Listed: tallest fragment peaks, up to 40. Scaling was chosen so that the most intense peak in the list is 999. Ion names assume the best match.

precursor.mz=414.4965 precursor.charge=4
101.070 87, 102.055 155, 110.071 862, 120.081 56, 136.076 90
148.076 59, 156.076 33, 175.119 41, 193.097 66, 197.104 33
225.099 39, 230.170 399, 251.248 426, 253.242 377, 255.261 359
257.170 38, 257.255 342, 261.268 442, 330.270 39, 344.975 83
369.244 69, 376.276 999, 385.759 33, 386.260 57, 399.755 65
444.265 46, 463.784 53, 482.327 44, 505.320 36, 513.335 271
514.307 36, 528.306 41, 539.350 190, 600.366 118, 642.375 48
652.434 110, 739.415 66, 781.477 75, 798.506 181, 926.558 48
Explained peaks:
  101.070 imm. Q
  102.055 imm. E
  110.071 imm. H
  197.104 SH-CO internal
  225.099 SH internal
  230.170 intact tag
  257.170 y2²⁺
  376.276 y1
  399.755 b5²⁺
  463.784 b6²⁺
  482.327 b2-NH3
  513.335 y2
  528.306 b7²⁺
  539.350 b3-NH3
  600.366 y3
  652.434 b4-NH3
  781.477 b5-NH3
  798.506 b5
  926.558 b6
Match: [TMT6plex]-RLGLEQESHK[TMT6plex]
Confidence: near certain
Theoretical neutral mass: 1653.9568 Da
Matched intensity: 58%
Bonds covered: 5 of 9
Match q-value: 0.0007
Order not fixed by the main ion series: R1-E5

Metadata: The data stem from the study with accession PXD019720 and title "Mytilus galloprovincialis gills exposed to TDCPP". organism=Mytilus galloprovincialis. Recorded for this sample: run type: fraction series; material: gills; mixed conditions: control, solvent control (acetone) and TDCPP 10 µg/L at 7 and 28 days; extract: high pH reversed-phase peptide fraction; fraction: fraction 4. Digestion was done with trypsin. Spectra from LTQ Orbitrap Elite.